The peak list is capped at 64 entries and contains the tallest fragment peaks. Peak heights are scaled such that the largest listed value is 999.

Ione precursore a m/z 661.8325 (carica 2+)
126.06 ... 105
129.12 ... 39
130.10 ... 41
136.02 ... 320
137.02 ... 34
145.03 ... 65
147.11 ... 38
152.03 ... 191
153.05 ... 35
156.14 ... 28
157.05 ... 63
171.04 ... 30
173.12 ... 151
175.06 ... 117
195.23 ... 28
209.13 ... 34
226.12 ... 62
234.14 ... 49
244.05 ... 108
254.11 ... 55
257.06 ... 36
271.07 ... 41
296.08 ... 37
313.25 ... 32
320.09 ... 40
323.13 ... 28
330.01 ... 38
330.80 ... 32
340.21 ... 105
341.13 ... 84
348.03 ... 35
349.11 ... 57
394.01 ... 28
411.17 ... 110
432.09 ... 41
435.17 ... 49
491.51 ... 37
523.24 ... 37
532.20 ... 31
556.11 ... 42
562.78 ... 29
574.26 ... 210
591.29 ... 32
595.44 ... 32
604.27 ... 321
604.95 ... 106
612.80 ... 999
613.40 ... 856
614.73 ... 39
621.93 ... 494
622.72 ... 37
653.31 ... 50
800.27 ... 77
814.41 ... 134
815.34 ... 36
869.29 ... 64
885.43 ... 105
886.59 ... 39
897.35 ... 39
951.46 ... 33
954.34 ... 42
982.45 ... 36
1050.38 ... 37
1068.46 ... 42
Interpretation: RNS(ph)APVSVSAVR (prob. 0.80); else RNS(ph)AKLSNQPK (prob. 0.10)
Precursor neutral mass: 1321.650 Da
Fragment ions (best match): 175.06 is y1; 432.09 is y4; 814.41 is y8; 885.43 is y9; 271.07 is b2; 157.05 is y1-H2O; 257.06 is y2-NH3; 954.34 is y10-H3PO4; 1068.46 is y11-H3PO4; 254.11 is b2-NH3; 340.21 is b3-H3PO4; 411.17 is b4-H3PO4; 951.46 is b10-H3PO4; 1050.38 is b11-H3PO4; 129.12 is a1; 612.80 is p-H3PO4^2; 815.34 is y8 iso1; 886.59 is y9 iso1

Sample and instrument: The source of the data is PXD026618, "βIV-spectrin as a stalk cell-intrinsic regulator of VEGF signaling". The sample analysed here came from Mus musculus. The sample: material: endothelial cells; extract: phosphopeptide enrichment, TiO2. The measurements were made on Orbitrap Fusion Lumos. Fragment m/z values are accurate only to about 0.5.